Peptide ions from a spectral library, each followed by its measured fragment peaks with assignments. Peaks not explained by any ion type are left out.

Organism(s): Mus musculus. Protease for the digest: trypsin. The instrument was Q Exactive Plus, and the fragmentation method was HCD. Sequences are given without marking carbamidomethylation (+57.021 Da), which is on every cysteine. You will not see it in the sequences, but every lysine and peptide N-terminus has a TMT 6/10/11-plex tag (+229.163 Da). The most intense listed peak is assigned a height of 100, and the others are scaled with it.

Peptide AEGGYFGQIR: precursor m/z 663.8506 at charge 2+
```
[101.071, 7.1] imm(Q)
[112.087, 7.2] imm(R-NH3)
[120.081, 35.3] imm(F)
[136.075, 45.8] imm(Y)
[158.092, 19.1] y1-NH3
[175.118, 89.9] y1
[186.087, 10.3] internal GQ
[230.169, 100.0] intact tag
[271.176, 8.8] y2-NH3
[273.211, 16.2] a1
[301.206, 22.3] b1
[333.154, 6.2] internal FGQ
[402.253, 10.3] a2
[430.248, 12.1] b2
[473.281, 4.8] y4
[544.290, 14.3] b4
[620.348, 5.4] y5
[654.848, 5.0] prec-H2O^2
[655.340, 7.9] prec-NH3^2
[679.360, 10.9] a5
[689.344, 5.9] b5-H2O
[707.354, 36.2] b5
[826.427, 6.0] a6
[854.421, 10.0] b6
[897.455, 18.8] y8
[911.440, 11.8] b7
[1011.501, 7.1] a8
[1026.494, 11.7] y9
[1039.499, 18.4] b8
```
Estimated probability: 99%